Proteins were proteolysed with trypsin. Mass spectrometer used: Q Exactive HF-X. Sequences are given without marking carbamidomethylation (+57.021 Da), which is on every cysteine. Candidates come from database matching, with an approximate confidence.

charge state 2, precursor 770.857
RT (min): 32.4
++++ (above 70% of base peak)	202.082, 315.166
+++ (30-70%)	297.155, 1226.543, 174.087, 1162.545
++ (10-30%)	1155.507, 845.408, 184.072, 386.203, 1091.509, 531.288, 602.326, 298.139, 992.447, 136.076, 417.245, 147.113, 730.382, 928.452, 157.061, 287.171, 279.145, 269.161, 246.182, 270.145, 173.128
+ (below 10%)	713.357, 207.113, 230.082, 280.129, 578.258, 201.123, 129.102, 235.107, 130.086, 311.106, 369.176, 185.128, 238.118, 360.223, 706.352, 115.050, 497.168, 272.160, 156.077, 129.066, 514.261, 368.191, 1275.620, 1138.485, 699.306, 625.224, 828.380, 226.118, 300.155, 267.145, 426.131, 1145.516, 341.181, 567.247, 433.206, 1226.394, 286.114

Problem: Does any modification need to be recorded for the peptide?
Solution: Yes, record oxidation on M6.

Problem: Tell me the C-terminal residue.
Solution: K, lysine.

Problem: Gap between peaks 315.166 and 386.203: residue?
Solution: For a gap of 71.037, the match is alanine (A), with residue mass 71.037.

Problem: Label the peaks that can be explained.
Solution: 147.11 [y1] | 246.18 [y2] | 360.22 [y3] | 417.25 [y4] | 531.29 [y5] | 602.33 [y6] | 730.38 [y7] | 845.41 [y8] | 992.45 [y9] | 1155.51 [y10] | 578.26 [y10^2] | 1226.54 [y11] | 202.08 [b2] | 315.17 [b3] | 386.20 [b4] | 129.10 [y1-H2O] | 130.09 [y1-NH3] | 514.26 [y5-NH3] | 713.36 [y7-NH3] | 828.38 [y8-NH3] | 928.45 [y9-CH4SO] | 1091.51 [y10-CH4SO] | 1138.49 [y10-NH3] | 1162.55 [y11-CH4SO] | 184.07 [b2-H2O] | 297.16 [b3-H2O] | 298.14 [b3-NH3] | 368.19 [b4-H2O] | 369.18 [b4-NH3] | 174.09 [a2] | 287.17 [a3] | 173.13 [internal SI-CO] | 185.13 [internal IA] | 201.12 [internal SI] | 207.11 [internal AY-CO] | 235.11 [internal AY] | 272.16 [internal SIA] | 286.11 [internal NGN] | 311.11 [internal YM[+15.9949]] | 426.13 [internal YM[+15.9949]D] | 497.17 [internal AYM[+15.9949]D] | 136.08 [imm(Y)]

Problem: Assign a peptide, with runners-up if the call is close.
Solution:
1) NSIAYM[+15.9949]DQANGNVK - very high, 99%

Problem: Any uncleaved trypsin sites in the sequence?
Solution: None were missed.

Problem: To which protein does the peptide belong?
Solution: Collagen alpha-1(III) chain (Col3a1, P13941), residues 1371 to 1384.